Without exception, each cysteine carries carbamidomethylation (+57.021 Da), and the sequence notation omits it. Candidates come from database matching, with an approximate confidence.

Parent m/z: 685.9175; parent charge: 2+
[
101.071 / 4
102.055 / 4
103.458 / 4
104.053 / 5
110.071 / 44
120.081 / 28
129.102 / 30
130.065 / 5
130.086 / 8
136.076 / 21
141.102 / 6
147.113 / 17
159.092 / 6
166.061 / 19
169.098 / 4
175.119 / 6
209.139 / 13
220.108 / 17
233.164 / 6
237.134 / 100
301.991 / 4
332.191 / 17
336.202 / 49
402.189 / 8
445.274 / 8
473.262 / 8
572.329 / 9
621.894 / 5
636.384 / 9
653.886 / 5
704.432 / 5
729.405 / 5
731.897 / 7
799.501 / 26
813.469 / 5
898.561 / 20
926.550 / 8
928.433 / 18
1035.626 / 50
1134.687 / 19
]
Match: VHVHVLGALLGQK
How sure: 0.99
Molecular formula: C63H107N19O15; Theoretical neutral mass: 1369.8194 Da; Error: +0.8 ppm; Organism: Mus musculus; Measured neutral mass: 1369.820 Da; Order not shown by the fragments: L6-A8, G11-Q12
Fragment assignments:
- 237.134: b2
- 1035.626: y10
- 336.202: b3
- 110.071: imm H
- 129.102: y1-H2O
- 799.501: y8
- 898.561: y9
- 1134.687: y11
- 147.113: y1
- 332.191: y3
- 209.139: a2
- 572.329: b5
- 636.384: y12 2+
- 130.086: y1-NH3
- 445.274: y4
- 473.262: b4
- 926.550: b9
- 813.469: b8
- 101.071: imm Q

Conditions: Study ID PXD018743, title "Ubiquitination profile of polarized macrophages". Sample source (organism): Mus musculus. The study profiles protein ubiquitination in mouse macrophages polarized by different stimuli. Macrophages treated with PBS (control), LPS (pro-inflammatory) or IL-4 (alternative stimulation) were subjected to ubiquitin-remnant (K-ε-GG) peptide enrichment and label-free LC-MS/MS, one run per condition. The sample: material: macrophages; treatment: interleukin-4; extract: K-ε-GG ubiquitin remnant peptide enrichment. Peptides were generated by digestion with trypsin. Setup: Q Exactive, HCD.